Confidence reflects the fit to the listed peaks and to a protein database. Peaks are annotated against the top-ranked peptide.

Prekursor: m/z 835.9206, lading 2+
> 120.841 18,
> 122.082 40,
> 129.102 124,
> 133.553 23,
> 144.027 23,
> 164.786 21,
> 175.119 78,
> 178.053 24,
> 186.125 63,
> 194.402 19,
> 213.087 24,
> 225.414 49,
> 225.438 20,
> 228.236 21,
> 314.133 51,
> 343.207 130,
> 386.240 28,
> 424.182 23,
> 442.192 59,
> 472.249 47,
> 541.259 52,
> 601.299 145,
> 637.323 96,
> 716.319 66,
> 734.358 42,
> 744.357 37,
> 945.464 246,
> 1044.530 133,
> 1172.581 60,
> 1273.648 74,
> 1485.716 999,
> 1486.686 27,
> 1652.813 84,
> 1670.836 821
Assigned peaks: 175.119: y_1 | 186.125: b_2 | 213.087: internal PD | 314.133: internal PDT | 343.207: y_3 | 442.192: internal PDTQ | 472.249: y_4 | 541.259: internal PDTQV | 601.299: y_5 | 637.323: y_11 2+ | 716.319: y_6 | 734.358: y_13-H2O 2+ | 945.464: y_8 | 1044.530: y_9 | 1172.581: y_10 | 1273.648: y_11 | 1485.716: y_13 | 1670.836: precursor
Peptide matches:
  GKPDTQVTKDEEPAR - 0.99
Formula: C69H115N21O27 | Mass error: -0.3 ppm | Backbone bonds with an ion: 10 of 14 | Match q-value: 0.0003 | From protein: Acetyl-CoA acetyltransferase (ERG10, P41338) | Protein positions: 212-226

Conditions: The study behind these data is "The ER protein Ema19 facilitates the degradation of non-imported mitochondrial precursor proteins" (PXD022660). Species listed for the study: Chlamydomonas reinhardtii and Saccharomyces cerevisiae. Recorded for this sample: material: cell lysate; medium: full medium with 2% glucose; extract: GFP-Trap co-immunoprecipitation, on-bead tryptic digest. Enzyme: trypsin. The mass spectrometer used for acquisition was Q Exactive HF. Processing: isotope clusters collapsed and converted to charge 1; other peaks left as measured.